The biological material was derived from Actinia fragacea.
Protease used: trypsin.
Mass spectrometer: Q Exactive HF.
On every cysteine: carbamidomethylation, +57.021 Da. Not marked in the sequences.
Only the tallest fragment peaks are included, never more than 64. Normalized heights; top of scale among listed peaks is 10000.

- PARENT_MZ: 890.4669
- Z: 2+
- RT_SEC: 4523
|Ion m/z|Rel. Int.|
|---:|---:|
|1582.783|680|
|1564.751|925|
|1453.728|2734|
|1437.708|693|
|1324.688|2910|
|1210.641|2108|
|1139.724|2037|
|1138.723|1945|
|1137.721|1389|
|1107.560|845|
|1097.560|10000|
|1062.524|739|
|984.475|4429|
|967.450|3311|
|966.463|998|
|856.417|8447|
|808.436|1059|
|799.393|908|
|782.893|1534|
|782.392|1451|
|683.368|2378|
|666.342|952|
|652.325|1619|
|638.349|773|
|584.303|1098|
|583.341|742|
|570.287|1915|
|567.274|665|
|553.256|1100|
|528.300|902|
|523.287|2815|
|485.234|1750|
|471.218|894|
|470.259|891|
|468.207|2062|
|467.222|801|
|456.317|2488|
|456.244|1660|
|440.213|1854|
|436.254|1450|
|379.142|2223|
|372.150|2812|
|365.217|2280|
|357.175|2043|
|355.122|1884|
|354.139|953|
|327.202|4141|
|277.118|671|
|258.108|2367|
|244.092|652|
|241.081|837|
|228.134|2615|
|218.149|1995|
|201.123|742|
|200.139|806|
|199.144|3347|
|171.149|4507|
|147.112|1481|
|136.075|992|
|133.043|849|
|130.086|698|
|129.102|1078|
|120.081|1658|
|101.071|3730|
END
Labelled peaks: y1 +K = 147.112, y2 +A = 218.149, y3 +F = 365.217, y4 +A = 436.254, y5 +S = 523.287, y6 +E = 652.325, y7 +F = 799.393, y8 +G = 856.417, y9 +Q = 984.475, y10 +L = 1097.560, y11 +I = 1210.641, y12 +N = 1324.688, y13 +E = 1453.728, b2 +VV = 199.144, b3 +Q = 327.202, b4 +E = 456.244, b5 +N = 570.287, b6 +I = 683.368, y1-H2O = 129.102, y1-NH3 = 130.086, y2-H2O = 200.139, y2-NH3 = 201.123, y9-H2O = 966.463, y9-NH3 = 967.450, y14-NH3 = 1564.751, y14-H2O++ = 782.392, b5-NH3 = 553.256, b6-NH3 = 666.342, a2 = 171.149, internal VQ = 228.134, internal EN = 244.092, internal QE = 258.108, internal FE = 277.118, internal QEN-H2O = 354.139, internal VQE = 357.175, internal QEN = 372.150, internal ENIL = 470.259, internal VQEN = 471.218, internal QENI = 485.234, Q immonium = 101.071, F immonium = 120.081, y14-H2O++ iso1 = 782.893
ID: VVQENILQGFESAFAK [0.99]
Chemical formula: C81H126N20O25 | Monoisotopic mass: 1778.9203 Da | Error: -0.6 ppm | Intensity explained: 78% | Protein match: Uncharacterized protein LOC116303921 isoform X1 (LOC116303921, A0A6P8IT48) | Order taken from the database: none